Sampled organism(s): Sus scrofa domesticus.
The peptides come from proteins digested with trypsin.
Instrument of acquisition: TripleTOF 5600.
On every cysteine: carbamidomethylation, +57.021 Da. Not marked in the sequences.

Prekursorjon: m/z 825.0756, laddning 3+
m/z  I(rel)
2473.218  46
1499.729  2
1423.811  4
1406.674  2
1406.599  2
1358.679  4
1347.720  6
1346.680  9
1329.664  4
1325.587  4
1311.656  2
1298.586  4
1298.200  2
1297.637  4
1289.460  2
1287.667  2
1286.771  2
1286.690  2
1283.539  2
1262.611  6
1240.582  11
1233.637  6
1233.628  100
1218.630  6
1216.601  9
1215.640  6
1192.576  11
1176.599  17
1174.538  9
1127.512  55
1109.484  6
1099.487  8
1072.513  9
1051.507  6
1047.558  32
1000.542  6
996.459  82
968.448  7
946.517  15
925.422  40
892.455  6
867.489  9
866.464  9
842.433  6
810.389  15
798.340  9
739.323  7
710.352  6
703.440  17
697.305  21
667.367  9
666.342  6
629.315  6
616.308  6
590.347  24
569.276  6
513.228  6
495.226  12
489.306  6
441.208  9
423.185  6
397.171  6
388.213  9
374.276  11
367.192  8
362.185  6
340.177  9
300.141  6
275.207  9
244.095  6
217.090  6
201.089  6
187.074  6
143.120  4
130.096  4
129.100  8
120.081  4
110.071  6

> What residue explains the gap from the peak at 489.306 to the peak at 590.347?
Gap: 101.041 | Match: threonine (T) | Residue mass: 101.048

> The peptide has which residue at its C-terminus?
Lysine [K].

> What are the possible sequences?
SEITHELDAMIGETNELTDVKK
P(correct): 0.99
Also possible: n/a

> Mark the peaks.
1233.628 -> y(11), 996.459 -> b(9), 1127.512 -> b(10), 2473.218 -> precursor, 925.422 -> b(8), 1047.558 -> y(9), 590.347 -> y(5), 697.305 -> b(6), 1176.599 -> y(10), 703.440 -> y(6), 946.517 -> y(8), 810.389 -> b(7), 1240.582 -> b(11), 374.276 -> y(3), 1216.601 -> y(11)-NH3, 275.207 -> y(2), 1072.513 -> y(19)²⁺, 129.100 -> y(1)-H2O, 1215.640 -> y(11)-H2O, 110.071 -> H immonium, 489.306 -> y(4), 1109.484 -> b(10)-H2O, 1329.664 -> y(12)-NH3

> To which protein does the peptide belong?
Tektin (TEKT3, F1SDE8), residues 158 to 179 (not unique: other genes encoding it, 3).